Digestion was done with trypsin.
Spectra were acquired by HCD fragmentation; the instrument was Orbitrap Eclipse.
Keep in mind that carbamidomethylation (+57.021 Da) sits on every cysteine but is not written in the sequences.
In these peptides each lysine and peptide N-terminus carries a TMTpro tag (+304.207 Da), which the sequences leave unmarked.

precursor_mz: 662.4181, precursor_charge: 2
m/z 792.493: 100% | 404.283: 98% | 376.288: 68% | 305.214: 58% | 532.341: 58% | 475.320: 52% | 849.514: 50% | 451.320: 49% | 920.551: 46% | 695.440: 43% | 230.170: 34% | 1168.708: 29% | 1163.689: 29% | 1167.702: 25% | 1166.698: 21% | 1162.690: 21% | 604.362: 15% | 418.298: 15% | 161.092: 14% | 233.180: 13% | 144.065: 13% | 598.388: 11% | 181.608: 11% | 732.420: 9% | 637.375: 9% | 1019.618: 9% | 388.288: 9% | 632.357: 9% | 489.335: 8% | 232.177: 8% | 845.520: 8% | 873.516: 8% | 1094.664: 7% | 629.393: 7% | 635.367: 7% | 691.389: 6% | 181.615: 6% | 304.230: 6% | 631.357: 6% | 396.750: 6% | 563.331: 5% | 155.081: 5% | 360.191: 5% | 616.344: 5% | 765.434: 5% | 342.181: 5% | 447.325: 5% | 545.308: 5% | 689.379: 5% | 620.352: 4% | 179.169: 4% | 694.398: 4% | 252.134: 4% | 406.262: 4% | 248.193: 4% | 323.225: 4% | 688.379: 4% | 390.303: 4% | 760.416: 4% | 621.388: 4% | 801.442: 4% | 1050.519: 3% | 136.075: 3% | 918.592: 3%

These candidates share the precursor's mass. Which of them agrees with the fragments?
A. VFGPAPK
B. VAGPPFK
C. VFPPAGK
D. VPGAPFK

B, sequence VAGPPFK. How many b and y ions does each candidate match? 4 for A, 12 for B, 4 for C and 7 for D.

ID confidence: almost certain, 99%
Peak identities:
y1	451.320
y2	598.388
y3	695.440
y4	792.493
y4^2	396.750
y5	849.514
y6	920.551
b1	404.283
b2	475.320
b3	532.341
b4	629.393
b6	873.516
a1	376.288
a2	447.325
a6	845.520
int GP	155.081
int GPP	252.134
int PPF	342.181
whole tag	305.214